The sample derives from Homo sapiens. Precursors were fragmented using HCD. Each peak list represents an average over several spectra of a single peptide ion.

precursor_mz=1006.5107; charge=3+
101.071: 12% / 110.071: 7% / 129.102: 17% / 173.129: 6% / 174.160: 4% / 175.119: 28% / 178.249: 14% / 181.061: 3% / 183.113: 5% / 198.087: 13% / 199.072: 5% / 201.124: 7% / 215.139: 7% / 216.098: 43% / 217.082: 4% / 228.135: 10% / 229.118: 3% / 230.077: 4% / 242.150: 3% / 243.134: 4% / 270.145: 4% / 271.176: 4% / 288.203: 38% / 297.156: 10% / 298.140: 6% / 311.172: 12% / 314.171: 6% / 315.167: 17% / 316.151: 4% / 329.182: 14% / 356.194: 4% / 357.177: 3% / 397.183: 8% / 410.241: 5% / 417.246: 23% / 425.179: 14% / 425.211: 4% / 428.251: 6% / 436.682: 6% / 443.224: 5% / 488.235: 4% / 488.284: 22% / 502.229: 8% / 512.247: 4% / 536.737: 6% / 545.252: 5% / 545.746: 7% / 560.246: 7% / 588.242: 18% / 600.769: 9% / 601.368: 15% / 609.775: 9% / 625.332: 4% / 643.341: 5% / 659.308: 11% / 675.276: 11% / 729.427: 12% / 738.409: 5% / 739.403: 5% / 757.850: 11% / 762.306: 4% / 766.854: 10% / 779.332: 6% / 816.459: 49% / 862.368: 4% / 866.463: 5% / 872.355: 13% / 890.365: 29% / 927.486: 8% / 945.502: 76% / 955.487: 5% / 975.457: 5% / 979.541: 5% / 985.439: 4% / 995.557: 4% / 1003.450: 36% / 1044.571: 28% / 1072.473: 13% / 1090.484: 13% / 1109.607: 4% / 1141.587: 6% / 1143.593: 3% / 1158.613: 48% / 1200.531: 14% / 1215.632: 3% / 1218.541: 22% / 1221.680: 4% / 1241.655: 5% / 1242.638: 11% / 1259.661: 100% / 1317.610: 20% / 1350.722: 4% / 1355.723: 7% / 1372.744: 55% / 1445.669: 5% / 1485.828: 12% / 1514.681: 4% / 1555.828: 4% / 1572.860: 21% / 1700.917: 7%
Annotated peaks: 175.119 y1 | 288.203 y2 | 417.246 y3 | 488.284 y4 | 601.368 y5 | 729.427 y6 | 816.459 y7 | 945.502 y8 | 1044.571 y9 | 1158.613 y10 | 1259.661 y11 | 1372.744 y12 | 1485.828 y13 | 1572.860 y14 | 1700.917 y15 | 217.082 b2 | 425.179 b4 | 588.242 b5 | 675.276 b6 | 762.306 b7 | 890.365 b8 | 1003.450 b9 | 502.229 b9(2+) | 1090.484 b10 | 545.746 b10(2+) | 1218.541 b11 | 609.775 b11(2+) | 1317.610 b12 | 659.308 b12(2+) | 1445.669 b13 | 766.854 b14(2+) | 271.176 y2-NH3 | 927.486 y8-H2O | 1141.587 y10-NH3 | 1241.655 y11-H2O | 1242.638 y11-NH3 | 1355.723 y12-NH3 | 1555.828 y14-NH3 | 199.072 b2-H2O | 872.355 b8-H2O | 436.682 b8-H2O(2+) | 985.439 b9-H2O | 1072.473 b10-H2O | 536.737 b10-H2O(2+) | 1200.531 b11-H2O | 600.769 b11-H2O(2+) | 1514.681 b14-H2O | 757.850 b14-H2O(2+) | 397.183 a4 | 560.246 a5 | 862.368 a8 | 975.457 a9 | 173.129 internal LS-CO | 183.113 internal LS-H2O | 198.087 internal SQ-H2O | 201.124 internal LS | 215.139 internal IT | 216.098 internal SQ | 228.135 internal QV | 229.118 internal VE | 242.150 internal QL | 243.134 internal EI | 297.156 internal SQV-H2O | 298.140 internal VES-H2O | 311.172 internal SQL-H2O | 314.171 internal LAE | 315.167 internal SQV | 316.151 internal VES | 329.182 internal SQL | 356.194 internal QVQ | 428.251 internal LSQV | 443.224 internal SQVQ | 101.071 imm. Q | 110.071 imm. H
Assignment: SEAHYSSQLSQVQSLITNVESQLAEIR 99%
PTMs: none
Theoretical neutral mass: 3016.5102 Da
Intensity explained: 89%
Cleavages seen: 24 of 26
Species: Homo sapiens
Stretches of unproven order: S1-E2, A3-H4